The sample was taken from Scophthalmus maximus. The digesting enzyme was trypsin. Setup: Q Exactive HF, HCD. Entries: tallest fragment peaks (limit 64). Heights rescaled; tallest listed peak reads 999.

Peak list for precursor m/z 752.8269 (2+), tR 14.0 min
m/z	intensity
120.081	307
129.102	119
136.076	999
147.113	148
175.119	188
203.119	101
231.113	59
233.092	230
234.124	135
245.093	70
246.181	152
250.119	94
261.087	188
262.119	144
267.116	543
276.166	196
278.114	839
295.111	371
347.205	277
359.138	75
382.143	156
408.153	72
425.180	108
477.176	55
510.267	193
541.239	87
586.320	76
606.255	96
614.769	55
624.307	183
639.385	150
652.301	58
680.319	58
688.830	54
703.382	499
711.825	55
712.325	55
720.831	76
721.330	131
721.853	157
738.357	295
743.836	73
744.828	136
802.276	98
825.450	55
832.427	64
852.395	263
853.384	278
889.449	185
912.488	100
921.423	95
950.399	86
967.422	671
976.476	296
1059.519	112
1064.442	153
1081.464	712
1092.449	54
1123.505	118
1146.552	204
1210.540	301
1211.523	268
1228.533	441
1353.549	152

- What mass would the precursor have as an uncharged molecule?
  Take the m/z, subtract 1.00728, multiply what remains by 2, and you get 1503.639 Da.

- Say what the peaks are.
  immonium F = 120.081; immonium Y = 136.076; y1 = 175.119; a2 = 250.119; b2-NH3 = 261.087; y2 = 276.166; b2 = 278.114; y3 = 347.205; b3-NH3 = 408.153; b3 = 425.180; y4 = 510.267; y5 = 624.307; y6-NH3 = 721.330; y6 = 738.357; precursor-H2O++ = 743.836; y7 = 852.395; y10-NH3 = 1210.540

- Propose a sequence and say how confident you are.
    YNFNNNNNYATR (90%)

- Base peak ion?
  m/z 136.076 is labelled immonium Y, which refers to the immonium ion of tyrosine.

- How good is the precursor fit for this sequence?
  The error is -6.5 ppm, given a calculated m/z of 752.8318.

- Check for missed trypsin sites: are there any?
  None present.

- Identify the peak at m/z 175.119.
  The ion y1 accounts for m/z 175.119: the last residue (R), charge 1+.